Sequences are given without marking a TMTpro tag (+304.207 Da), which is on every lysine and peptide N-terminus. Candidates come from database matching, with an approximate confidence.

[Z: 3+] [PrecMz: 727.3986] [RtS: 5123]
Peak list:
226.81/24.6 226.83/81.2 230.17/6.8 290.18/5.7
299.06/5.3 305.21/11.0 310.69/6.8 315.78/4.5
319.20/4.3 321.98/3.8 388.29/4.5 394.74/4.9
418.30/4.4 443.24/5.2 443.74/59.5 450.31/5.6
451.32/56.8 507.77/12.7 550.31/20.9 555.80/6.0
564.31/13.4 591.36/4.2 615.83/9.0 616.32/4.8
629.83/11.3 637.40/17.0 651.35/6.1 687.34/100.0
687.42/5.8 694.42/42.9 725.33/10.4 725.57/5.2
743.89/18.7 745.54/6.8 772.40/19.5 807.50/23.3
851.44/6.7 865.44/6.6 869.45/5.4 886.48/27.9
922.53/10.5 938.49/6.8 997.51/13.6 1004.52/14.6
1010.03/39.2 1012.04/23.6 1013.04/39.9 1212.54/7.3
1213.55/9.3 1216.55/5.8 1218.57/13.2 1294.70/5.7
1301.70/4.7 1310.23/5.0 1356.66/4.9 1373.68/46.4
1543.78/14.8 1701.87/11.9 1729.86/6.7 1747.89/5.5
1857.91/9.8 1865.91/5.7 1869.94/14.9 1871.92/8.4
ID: FRYDQLMDLGWK
Match probability: 0.99
Close rivals: none
Formula: C89[13C]14H156N20[15N]4O25S
Theoretical neutral mass: 2179.1745 Da
Precursor error: -0.3 ppm
Backbone bonds with an ion: 8 of 11
Protein match: NADH-quinone oxidoreductase subunit H (nuoH, Q6MGN3)
Observed mass: 2179.174 Da
Stretches of unproven order: F1-D4
Peak labels: b8++ = 687.34; b4++ = 443.74; y1+ = 451.32; b8+ = 1373.68; y3+ = 694.42; b4+ = 886.48; y4+ = 807.50; b10++ = 772.40; b9++ = 743.89; y2+ = 637.40; b10+ = 1543.78; b5-NH3+ = 997.51; b6++ = 564.31; b5++ = 507.77; a11+ = 1701.87; b7++ = 629.83; cleaved tag = 305.21; y5+ = 922.53; y2-NH3++ = 310.69; b11+ = 1729.86; b11++ = 865.44; b6-NH3++ = 555.80; y8+ = 1294.70; b4-NH3+ = 869.45; b8-NH3+ = 1356.66; y2++ = 319.20; b2-NH3+ = 591.36

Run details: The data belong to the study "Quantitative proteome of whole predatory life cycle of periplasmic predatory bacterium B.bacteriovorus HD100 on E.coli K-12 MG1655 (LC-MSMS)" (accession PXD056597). The sample was obtained from Bdellovibrio bacteriovorus HD100. Digestion protease: trypsin. Analysis was carried out on Orbitrap Fusion Lumos.